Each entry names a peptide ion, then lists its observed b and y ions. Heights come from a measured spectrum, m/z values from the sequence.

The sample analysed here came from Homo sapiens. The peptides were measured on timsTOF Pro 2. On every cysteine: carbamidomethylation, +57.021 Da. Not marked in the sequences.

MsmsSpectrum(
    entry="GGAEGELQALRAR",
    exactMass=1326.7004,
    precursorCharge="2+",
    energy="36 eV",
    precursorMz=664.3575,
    productMz=[315.130, 402.257, 501.194, 586.378, 614.278, 714.437, 813.374, 827.521, 1082.559, 1142.628],
    intensity=[77, 100, 59, 66, 48, 23, 25, 23, 27, 23],
    assignment=["b4", "y3", "b6", "y5", "b7", "y6", "b9", "y7", "b11", "y10"]
)

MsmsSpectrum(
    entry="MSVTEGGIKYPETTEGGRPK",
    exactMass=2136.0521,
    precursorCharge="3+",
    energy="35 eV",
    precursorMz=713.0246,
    productMz=[318.148, 372.704, 419.196, 514.310, 533.766, 536.275, 548.238, 582.292, 617.807, 643.352, 744.400, 795.418, 812.382, 840.893, 845.448, 859.939, 903.460, 910.463, 959.997, 974.490, 1003.513, 1066.524, 1071.543, 1234.606],
    intensity=[12, 61, 51, 51, 27, 74, 33, 100, 60, 34, 55, 52, 12, 51, 43, 93, 32, 51, 17, 28, 35, 39, 72, 27],
    assignment=["b3", "y7++", "b4", "y5", "b10++", "y10++", "b5", "b11++", "y11++", "y6", "y7", "y15++", "b15++", "b16++", "y8", "y16++", "b9", "y17++", "y18++", "y9", "y19++", "b10", "y10", "y11"]
)

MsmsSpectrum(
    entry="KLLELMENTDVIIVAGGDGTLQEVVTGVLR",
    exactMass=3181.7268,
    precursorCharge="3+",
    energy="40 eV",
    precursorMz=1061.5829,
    productMz=[288.203, 444.293, 545.341, 597.397, 643.837, 644.409, 700.379, 722.394, 743.477, 750.904, 756.921, 806.455, 841.974, 870.484, 872.520, 892.499, 956.508, 985.019, 1000.579, 1035.543, 1092.085, 1113.663, 1156.114, 1187.598, 1220.636, 1270.170, 1271.732, 1286.666, 1319.704, 1370.228, 1386.759, 1399.750, 1443.780, 1448.273, 1500.802, 1504.815, 1512.834, 1571.839, 1611.903],
    intensity=[100, 60, 84, 49, 64, 54, 52, 12, 80, 27, 61, 73, 36, 64, 60, 32, 50, 86, 36, 91, 31, 26, 54, 50, 66, 39, 16, 16, 14, 36, 14, 12, 15, 12, 12, 29, 70, 12, 40],
    assignment=["y2", "y4", "y5", "b5", "b11++", "y6", "b12++", "y14++", "y7", "y15++", "b13++", "b14++", "b15++", "b16++", "y8", "y18++", "b18++", "b19++", "y9", "b20++", "b21++", "y10", "b22++", "b10", "b23++", "b24++", "y12", "b11", "b25++", "b26++", "y13", "b12", "y14", "b28++", "y15", "b29++", "b13", "y16", "b14"]
)

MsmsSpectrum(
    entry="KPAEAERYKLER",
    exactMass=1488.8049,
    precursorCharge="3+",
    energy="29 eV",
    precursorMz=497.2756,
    productMz=[304.162, 417.246, 432.756, 473.243, 497.272, 497.277, 532.796, 537.291, 545.341, 597.317, 632.836, 681.362, 708.404, 945.479, 1193.627],
    intensity=[25, 19, 46, 19, 13, 11, 22, 15, 30, 52, 98, 100, 26, 21, 15],
    assignment=["y2", "y3", "y6++", "b8++", "b5", "y7++", "y8++", "b9++", "y4", "y9++", "y10++", "y11++", "y5", "b8", "y9"]
)

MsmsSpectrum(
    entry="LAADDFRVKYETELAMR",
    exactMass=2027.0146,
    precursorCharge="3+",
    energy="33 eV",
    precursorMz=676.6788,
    productMz=[377.197, 486.219, 490.281, 508.780, 590.311, 619.323, 620.324, 654.833, 720.371, 771.909, 829.422, 849.413, 886.935, 888.457, 922.454, 957.973, 1012.477, 1016.552],
    intensity=[24, 27, 14, 19, 7, 19, 22, 42, 31, 35, 13, 6, 27, 15, 93, 100, 15, 16],
    assignment=["y3", "b5", "y4", "b9++", "b10++", "y5", "y10++", "b11++", "y6", "y12++", "y13++", "y7", "y14++", "b8", "y15++", "y16++", "y8", "b9"]
)

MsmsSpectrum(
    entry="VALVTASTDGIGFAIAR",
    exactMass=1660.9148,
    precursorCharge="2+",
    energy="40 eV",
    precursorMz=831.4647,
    productMz=[246.156, 284.197, 359.240, 383.265, 430.277, 484.313, 555.350, 577.346, 634.367, 642.382, 747.451, 804.473, 858.457, 915.478, 919.500, 1020.547, 1028.562, 1085.584, 1107.579, 1178.616, 1279.664, 1303.689, 1378.733, 1491.817],
    intensity=[19, 100, 58, 44, 69, 9, 66, 46, 56, 18, 18, 19, 8, 38, 43, 54, 8, 50, 35, 53, 90, 18, 59, 19],
    assignment=["y2", "b3", "y3", "b4", "y4", "b5", "b6", "y5", "y6", "b7", "y7", "y8", "b9", "b10", "y9", "y10", "b11", "b12", "y11", "y12", "y13", "b14", "y14", "y15"]
)

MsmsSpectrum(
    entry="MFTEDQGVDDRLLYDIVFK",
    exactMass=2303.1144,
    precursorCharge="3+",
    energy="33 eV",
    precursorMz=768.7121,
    productMz=[279.116, 294.181, 380.164, 393.250, 506.334, 583.850, 621.361, 624.233, 641.364, 647.772, 698.877, 748.411, 760.856, 776.922, 840.951, 898.465, 962.986, 1013.510, 1087.044, 1520.705],
    intensity=[62, 22, 18, 25, 24, 10, 31, 46, 16, 23, 28, 23, 20, 100, 41, 66, 41, 54, 20, 26],
    assignment=["b2", "y2", "b3", "y3", "y4", "y9++", "y5", "b5", "y10++", "b11++", "y11++", "y12++", "b13++", "y13++", "y14++", "y15++", "y16++", "y17++", "y18++", "b13"]
)

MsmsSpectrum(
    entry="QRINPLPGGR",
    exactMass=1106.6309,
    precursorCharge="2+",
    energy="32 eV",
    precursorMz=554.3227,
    productMz=[285.167, 289.162, 386.215, 398.251, 499.299, 512.294, 596.352, 609.347, 710.394, 722.431, 823.478],
    intensity=[39, 77, 100, 7, 16, 49, 71, 17, 8, 32, 39],
    assignment=["b2", "y3", "y4", "b3", "y5", "b4", "y6", "b5", "y7", "b6", "y8"]
)

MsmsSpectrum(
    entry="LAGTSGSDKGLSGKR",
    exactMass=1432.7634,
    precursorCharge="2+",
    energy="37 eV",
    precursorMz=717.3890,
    productMz=[430.230, 447.267, 574.283, 617.373, 689.310, 745.468, 817.405, 874.427, 947.527, 1004.548, 1192.628, 1249.650],
    intensity=[72, 51, 39, 74, 21, 100, 39, 21, 67, 37, 39, 18],
    assignment=["b5", "y4", "b7", "y6", "b8", "y7", "b9", "b10", "y9", "y10", "y12", "y13"]
)

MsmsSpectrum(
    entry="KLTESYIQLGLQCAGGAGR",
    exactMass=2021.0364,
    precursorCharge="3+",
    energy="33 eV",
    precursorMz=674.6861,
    productMz=[360.199, 417.220, 418.232, 473.730, 488.258, 530.272, 559.309, 648.288, 722.372, 776.347, 835.456, 889.431, 946.452, 963.515],
    intensity=[74, 93, 71, 77, 93, 100, 72, 57, 34, 92, 16, 16, 18, 51],
    assignment=["y4", "y5", "b7++", "y10++", "y6", "y11++", "b5", "y7", "b6", "y8", "b7", "y9", "y10", "b8"]
)

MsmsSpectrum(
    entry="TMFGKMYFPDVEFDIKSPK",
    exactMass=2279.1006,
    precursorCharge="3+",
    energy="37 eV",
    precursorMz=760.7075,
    productMz=[233.095, 331.198, 380.164, 417.740, 437.185, 531.795, 552.256, 572.377, 589.309, 637.835, 659.304, 687.404, 696.321, 711.369, 792.901, 834.472, 858.421, 859.384, 922.469, 963.515, 1006.453, 1024.514, 1067.505, 1218.532, 1274.663, 1421.731],
    intensity=[42, 24, 58, 79, 59, 37, 42, 50, 41, 27, 100, 47, 26, 33, 24, 23, 23, 26, 32, 21, 11, 11, 19, 45, 64, 22],
    assignment=["b2", "y3", "b3", "y7++", "b4", "y9++", "b9++", "y5", "y10++", "y11++", "b11++", "y6", "b6", "y12++", "y13++", "y7", "y14++", "b7", "y15++", "y8", "b8", "y17++", "b18++", "b10", "y11", "y12"]
)